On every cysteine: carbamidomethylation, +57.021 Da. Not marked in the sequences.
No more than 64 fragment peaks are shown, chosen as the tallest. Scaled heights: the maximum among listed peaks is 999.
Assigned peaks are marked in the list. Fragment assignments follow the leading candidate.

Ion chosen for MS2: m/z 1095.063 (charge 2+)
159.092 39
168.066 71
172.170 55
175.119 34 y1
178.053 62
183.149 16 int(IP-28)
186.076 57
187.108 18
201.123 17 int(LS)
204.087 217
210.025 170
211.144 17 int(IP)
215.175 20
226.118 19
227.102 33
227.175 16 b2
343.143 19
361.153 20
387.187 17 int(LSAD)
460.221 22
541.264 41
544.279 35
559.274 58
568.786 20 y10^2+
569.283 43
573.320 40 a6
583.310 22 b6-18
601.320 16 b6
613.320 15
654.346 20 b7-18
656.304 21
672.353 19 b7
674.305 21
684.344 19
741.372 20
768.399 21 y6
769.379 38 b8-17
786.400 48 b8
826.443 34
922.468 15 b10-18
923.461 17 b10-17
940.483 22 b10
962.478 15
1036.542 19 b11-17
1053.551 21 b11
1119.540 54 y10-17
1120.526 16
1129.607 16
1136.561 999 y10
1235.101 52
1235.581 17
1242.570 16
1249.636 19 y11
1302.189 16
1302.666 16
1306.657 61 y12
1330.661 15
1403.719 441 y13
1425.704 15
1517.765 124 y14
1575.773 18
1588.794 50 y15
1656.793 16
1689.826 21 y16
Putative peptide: ILSADTANPGIPPSSLMAFMR - almost certain
Modifications: none
Molecular formula: C96H157N25O29S2
Calculated mass: 2188.1020 Da
Backbone bonds with an ion: 10 of 20
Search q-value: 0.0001

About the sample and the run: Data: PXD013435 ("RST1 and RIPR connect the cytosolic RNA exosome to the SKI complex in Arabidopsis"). Sample source (organism): Arabidopsis thaliana. Flower buds lysed in Tris/NaCl/Triton buffer; anti-GFP (or anti-HA control) magnetic microbead IP on MACS columns; on-bead elution, trypsin digestion; nanoLC-MS/MS on EASY-nLC 1000 with Q Exactive Plus. Recorded for this sample: strain: Col-0; material: flower buds. Digestion was done with trypsin.